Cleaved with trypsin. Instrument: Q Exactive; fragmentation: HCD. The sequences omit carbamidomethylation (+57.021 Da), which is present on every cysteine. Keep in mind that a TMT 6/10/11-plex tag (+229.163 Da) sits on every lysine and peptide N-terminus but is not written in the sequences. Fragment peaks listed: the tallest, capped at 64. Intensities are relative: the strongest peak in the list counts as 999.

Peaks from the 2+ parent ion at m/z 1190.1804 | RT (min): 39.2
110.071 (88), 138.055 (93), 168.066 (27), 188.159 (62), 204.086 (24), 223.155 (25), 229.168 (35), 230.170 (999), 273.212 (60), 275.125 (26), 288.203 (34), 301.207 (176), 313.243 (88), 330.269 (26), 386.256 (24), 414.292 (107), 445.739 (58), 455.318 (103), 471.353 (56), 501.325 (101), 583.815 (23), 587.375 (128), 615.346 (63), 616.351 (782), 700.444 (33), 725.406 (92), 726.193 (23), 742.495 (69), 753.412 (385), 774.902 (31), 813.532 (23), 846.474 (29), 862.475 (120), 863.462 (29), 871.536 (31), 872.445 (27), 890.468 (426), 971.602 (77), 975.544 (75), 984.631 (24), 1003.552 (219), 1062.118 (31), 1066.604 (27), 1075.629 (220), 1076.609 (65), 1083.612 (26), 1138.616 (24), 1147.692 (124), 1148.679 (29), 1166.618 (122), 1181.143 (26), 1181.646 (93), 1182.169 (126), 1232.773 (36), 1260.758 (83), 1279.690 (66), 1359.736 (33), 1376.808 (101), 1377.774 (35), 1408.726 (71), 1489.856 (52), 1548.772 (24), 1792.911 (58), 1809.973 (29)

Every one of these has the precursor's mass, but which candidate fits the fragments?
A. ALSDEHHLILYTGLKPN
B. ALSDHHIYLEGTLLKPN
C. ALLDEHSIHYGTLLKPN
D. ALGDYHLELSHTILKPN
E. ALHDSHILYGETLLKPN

B: ALSDHHIYLEGTLLKPN. How many b and y ions does each candidate match? 7 for A, 18 for B, 8 for C, 6 for D and 12 for E.

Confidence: near certain
Peak labels: 110.07 immonium H, 230.17 whole tag, 273.21 a1, 275.13 internal HH, 301.21 b1, 414.29 b2, 455.32 internal KP, 471.35 internal LK, 501.33 b3, 583.82 b8++, 587.38 y3, 616.35 b4, 700.44 y4, 753.41 b5, 774.90 b12-H2O++, 813.53 y5, 862.48 a6, 872.45 b6-H2O, 890.47 b6, 971.60 y7, 1003.55 b7, 1066.60 b15-H2O++, 1075.63 b15++, 1083.61 y8-NH3, 1138.62 a8, 1166.62 b8, 1181.65 precursor-NH3++, 1279.69 b9, 1376.81 y10, 1408.73 b10, 1489.86 y11, 1548.77 b12-H2O